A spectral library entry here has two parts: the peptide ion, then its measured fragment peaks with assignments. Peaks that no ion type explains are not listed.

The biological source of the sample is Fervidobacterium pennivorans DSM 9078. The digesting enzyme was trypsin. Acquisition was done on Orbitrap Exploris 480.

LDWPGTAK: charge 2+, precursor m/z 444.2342
129.102	60	y1-H2O
130.087	17	y1-NH3
147.113	34	y1
159.092	100	W immonium
201.124	33	a2
218.151	7	y2
229.119	18	b2
256.131	8	internal PGT
319.198	9	y3
321.667	14	y6-NH3++
327.165	12	internal PGTA
330.180	7	y6++
376.221	8	y4
455.263	10	y5-H2O
473.273	84	y5
641.339	9	y6-H2O
659.349	35	y6
774.376	24	y7
Conf.: 99%